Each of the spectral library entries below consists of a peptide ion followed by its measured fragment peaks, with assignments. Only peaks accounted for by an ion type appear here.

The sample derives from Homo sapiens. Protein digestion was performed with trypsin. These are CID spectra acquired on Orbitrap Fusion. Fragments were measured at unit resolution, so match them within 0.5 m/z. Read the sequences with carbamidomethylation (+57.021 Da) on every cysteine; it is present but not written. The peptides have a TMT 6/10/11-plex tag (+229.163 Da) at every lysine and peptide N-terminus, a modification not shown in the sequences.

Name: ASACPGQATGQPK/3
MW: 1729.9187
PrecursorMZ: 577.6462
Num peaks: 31
237.28 4 y2(2+)
376.36 3 y1
380.32 6 y5(2+)
415.82 4 y6(2+)
451.27 9 b7(2+)
459.33 4 b3
473.34 100 y2
474.30 18 y2 iso1
486.88 23 b8(2+)
537.24 29 b9(2+)
556.94 37 y9(2+)
565.83 22 b10(2+)
571.56 10 p-H2O(3+)
601.44 8 y3
602.47 2 y3 iso1
619.30 28 b4
620.67 27 b11-H2O(2+)
629.95 34 b11(2+)
640.36 14 y4-H2O
641.34 5 y4-H2O iso1
658.45 14 y4
659.38 4 y4 iso1
759.45 6 y5
760.44 2 y5 iso1
773.42 1 b6
830.50 2 y6
831.55 1 y6 iso1
901.45 12 b7
902.49 3 b7 iso1
972.45 11 b8
973.44 4 b8 iso1
Match probability: 99%

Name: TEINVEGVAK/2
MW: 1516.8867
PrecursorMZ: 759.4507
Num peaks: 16
331.37 12 b1
376.29 33 y1
447.43 26 y2
460.27 24 b2
546.42 13 y3
573.42 12 b3
603.55 26 y4
659.38 26 a4
687.46 22 b4
732.44 40 y5
750.48 100 p-H2O(2+)
915.52 12 b6
945.64 17 y7
1071.47 13 b8
1142.68 15 b9
1143.68 8 b9 iso1
Match probability: 99%